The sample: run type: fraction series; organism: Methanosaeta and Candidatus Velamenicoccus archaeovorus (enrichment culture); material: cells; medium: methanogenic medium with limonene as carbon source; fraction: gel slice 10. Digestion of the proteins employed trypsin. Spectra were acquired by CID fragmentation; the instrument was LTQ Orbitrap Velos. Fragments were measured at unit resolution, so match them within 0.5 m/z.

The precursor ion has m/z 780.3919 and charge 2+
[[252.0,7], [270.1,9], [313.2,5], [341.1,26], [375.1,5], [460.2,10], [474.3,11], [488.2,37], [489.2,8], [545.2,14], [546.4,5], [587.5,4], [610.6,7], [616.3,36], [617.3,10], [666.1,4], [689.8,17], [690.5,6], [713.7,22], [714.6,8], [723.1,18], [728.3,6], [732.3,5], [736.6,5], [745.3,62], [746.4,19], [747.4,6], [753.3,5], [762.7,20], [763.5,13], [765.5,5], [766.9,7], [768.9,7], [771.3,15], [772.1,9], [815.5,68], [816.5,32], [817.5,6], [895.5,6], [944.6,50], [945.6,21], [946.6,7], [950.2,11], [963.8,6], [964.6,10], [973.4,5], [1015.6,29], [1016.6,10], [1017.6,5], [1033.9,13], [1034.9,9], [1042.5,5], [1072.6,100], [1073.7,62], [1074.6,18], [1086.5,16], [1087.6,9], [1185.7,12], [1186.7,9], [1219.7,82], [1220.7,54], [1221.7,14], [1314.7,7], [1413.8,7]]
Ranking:
* DPGAFGAEPMIVEVK (firm)
Chemical formula: C70H110N16O22S
Calculated monoisotopic mass: 1558.7701 Da
Neutral mass: 1558.769 Da
Residues the ladder does not order: P2-G3, P9-M10
Explained peaks:
[[252.0,7] b3-H2O, [270.1,9] b3, [313.2,5] a4, [341.1,26] b4, [375.1,5] y3, [460.2,10] a5, [474.3,11] y4, [488.2,37] b5, [489.2,8] b5 M+1, [545.2,14] b6, [546.4,5] b6 M+1, [587.5,4] y5, [610.6,7] y11(2+), [616.3,36] b7, [617.3,10] b7 M+1, [666.1,4] n/a, [689.8,17] n/a, [690.5,6] n/a, [713.7,22] n/a, [714.6,8] n/a, [723.1,18] y14(2+), [728.3,6] b8-NH3, [732.3,5] n/a, [736.6,5] n/a, [745.3,62] b8, [746.4,19] b8 M+1, [747.4,6] n/a, [753.3,5] n/a, [762.7,20] n/a, [763.5,13] n/a, [765.5,5] n/a, [766.9,7] n/a, [768.9,7] n/a, [771.3,15] prec-H2O(2+), [772.1,9] n/a, [815.5,68] y7, [816.5,32] y7 M+1, [817.5,6] n/a, [895.5,6] n/a, [944.6,50] y8, [945.6,21] y8 M+1, [946.6,7] n/a, [950.2,11] n/a, [963.8,6] n/a, [964.6,10] n/a, [973.4,5] b10, [1015.6,29] y9, [1016.6,10] y9 M+1, [1017.6,5] n/a, [1033.9,13] n/a, [1034.9,9] n/a, [1042.5,5] n/a, [1072.6,100] y10, [1073.7,62] y10 M+1, [1074.6,18] n/a, [1086.5,16] b11, [1087.6,9] b11 M+1, [1185.7,12] b12, [1186.7,9] b12 M+1, [1219.7,82] y11, [1220.7,54] y11 M+1, [1221.7,14] n/a, [1314.7,7] b13, [1413.8,7] b14]